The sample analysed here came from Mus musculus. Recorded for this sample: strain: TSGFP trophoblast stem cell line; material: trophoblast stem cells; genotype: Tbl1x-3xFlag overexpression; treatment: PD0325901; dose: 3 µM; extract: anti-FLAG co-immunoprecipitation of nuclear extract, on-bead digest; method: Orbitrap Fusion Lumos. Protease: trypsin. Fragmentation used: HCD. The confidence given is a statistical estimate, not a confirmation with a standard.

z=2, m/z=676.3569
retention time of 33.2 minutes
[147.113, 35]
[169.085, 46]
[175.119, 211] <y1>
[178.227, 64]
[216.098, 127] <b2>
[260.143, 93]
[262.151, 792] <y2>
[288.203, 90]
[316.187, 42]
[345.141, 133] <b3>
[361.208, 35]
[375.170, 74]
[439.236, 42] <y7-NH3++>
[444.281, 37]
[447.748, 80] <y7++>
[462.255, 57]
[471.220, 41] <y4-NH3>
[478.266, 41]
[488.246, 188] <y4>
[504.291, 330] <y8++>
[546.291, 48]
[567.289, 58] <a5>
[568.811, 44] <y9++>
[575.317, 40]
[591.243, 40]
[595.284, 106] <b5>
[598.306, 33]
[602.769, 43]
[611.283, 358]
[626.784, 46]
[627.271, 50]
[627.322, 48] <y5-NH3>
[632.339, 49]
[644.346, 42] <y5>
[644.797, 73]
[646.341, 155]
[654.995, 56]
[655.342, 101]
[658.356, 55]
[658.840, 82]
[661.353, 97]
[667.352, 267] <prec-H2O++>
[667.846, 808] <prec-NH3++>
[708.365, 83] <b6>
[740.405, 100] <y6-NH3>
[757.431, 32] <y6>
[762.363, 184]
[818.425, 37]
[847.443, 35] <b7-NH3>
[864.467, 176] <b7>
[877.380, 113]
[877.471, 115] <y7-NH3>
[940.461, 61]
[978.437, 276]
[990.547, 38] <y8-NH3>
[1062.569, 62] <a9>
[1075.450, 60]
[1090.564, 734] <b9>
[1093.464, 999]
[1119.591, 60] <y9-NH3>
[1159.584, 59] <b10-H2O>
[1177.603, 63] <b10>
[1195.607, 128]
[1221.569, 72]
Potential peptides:
* SQELHLRPESR (prob. 0.99)
PTMs: none; Molecular formula: C56H94N20O19; Precursor mass error: -0.9 ppm; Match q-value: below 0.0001; From protein: Nuclear receptor corepressor 2 (Ncor2, Q9WU42); Location: 79-89; Observed mass: 1350.699 Da